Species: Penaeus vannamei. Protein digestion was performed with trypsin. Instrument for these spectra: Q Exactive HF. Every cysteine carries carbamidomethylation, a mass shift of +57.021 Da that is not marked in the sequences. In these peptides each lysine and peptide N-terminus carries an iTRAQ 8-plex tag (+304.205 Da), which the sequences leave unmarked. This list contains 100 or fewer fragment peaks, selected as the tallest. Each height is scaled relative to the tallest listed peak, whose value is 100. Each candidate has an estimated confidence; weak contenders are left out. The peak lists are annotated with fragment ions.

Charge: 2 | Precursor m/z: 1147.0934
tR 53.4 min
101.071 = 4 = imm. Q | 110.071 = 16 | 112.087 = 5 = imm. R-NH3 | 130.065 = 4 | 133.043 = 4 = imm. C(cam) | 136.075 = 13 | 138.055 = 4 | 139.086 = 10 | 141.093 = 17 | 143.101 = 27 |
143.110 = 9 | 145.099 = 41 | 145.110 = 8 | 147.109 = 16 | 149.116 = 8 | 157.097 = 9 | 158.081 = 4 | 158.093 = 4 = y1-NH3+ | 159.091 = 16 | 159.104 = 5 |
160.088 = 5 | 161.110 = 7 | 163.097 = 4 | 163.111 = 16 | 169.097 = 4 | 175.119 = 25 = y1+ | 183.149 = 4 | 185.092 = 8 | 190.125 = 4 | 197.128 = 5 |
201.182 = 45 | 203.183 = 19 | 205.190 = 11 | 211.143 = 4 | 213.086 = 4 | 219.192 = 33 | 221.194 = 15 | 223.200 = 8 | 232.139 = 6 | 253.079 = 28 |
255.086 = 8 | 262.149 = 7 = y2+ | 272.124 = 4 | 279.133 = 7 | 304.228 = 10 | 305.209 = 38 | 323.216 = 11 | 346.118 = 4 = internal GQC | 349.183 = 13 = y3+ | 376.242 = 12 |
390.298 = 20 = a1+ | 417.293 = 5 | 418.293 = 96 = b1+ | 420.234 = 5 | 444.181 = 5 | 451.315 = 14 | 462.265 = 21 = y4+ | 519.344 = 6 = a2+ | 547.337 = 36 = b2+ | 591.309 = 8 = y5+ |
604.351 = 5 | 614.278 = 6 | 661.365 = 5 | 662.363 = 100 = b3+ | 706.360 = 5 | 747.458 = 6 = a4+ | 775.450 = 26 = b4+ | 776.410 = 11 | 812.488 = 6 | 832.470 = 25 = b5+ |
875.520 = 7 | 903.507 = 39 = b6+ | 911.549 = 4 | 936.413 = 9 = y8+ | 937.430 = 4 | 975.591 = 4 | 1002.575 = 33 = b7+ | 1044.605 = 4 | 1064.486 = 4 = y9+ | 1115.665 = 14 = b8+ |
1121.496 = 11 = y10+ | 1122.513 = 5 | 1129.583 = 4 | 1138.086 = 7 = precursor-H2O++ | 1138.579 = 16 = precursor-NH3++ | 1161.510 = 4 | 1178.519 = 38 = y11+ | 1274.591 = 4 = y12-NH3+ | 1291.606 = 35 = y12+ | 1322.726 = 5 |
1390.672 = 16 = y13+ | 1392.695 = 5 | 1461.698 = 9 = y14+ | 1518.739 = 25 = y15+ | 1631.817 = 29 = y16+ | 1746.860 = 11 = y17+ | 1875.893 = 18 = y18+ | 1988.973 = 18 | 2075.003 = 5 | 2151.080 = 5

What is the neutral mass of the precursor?
2292.172 Da, the result of (m/z minus 1.00728) times 2.

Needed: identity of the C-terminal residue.
The residue is arginine (R).

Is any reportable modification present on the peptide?
None.

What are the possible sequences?
  IEDLGAVLGGQCGQELSSR (high, 99%)

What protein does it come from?
Uncharacterized protein (C7M84_006715, A0A3R7M744), residues 38 to 56.

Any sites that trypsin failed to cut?
None present.